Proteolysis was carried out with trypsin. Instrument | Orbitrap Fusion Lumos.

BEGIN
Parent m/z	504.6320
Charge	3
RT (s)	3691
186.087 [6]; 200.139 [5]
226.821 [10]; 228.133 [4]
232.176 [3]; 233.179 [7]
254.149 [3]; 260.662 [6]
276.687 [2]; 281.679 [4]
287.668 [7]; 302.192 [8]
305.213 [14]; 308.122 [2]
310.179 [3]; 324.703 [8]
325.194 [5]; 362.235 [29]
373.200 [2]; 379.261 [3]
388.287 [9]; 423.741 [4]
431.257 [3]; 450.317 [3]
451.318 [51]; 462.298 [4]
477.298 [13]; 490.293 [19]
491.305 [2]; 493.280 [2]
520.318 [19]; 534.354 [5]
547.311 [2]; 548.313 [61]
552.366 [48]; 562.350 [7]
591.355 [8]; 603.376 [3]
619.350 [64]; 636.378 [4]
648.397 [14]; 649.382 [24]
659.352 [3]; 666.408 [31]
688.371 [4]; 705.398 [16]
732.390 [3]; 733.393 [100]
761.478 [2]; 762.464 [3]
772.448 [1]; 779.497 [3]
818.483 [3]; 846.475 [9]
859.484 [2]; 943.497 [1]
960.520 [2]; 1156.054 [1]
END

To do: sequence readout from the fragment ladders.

With a charge of 3+, the precursor at m/z 504.6320 amounts to 1510.874 Da as a neutral molecule.

y-ion ladder, read starting at the C-terminus, from H2O plus a proton (19.018):
y1 451.318: +432.300 = K(+304.21)
y2 552.366: +101.048 = T
y3 666.408: +114.042 = N
y4 779.497: +113.089 = L/I
Remainder from the last y ion to MH+: 732.38 = a gap of unknown composition

With a proton (1.007) as the starting point, the b ladder from the N-terminus reads:
b1 362.235: +361.228 = G with the terminal +304.21
b2 548.313: +186.078 = W
b3 619.350: +71.037 = A
b4 733.393: +114.043 = N
b5 846.475: +113.082 = L/I
b6 960.520: +114.045 = N
From: last b ion; to: whole peptide (MH+ - H2O); difference: 533.35 = possibly K(+304.21) + T (order not shown)

The peptide matched here is [+304.2071]-GWANLNTK[+304.2071]; its mass is calculated as 1510.875 Da. The ladders do not distinguish L from I.

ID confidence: very high, 99%
Annotation: 186.087 [int. AN] | 200.139 [int. NL-CO] | 228.133 [int. NL] | 276.687 [y2++] | 305.213 [whole tag] | 324.703 [y3-H2O++] | 325.194 [y3-NH3++] | 362.235 [b1] | 451.318 [y1] | 520.318 [a2] | 534.354 [y2-H2O] | 548.313 [b2] | 552.366 [y2] | 591.355 [a3] | 619.350 [b3] | 648.397 [y3-H2O] | 649.382 [y3-NH3] | 666.408 [y3] | 705.398 [a4] | 733.393 [b4] | 761.478 [y4-H2O] | 762.464 [y4-NH3] | 779.497 [y4] | 818.483 [a5] | 846.475 [b5] | 943.497 [b6-NH3] | 960.520 [b6]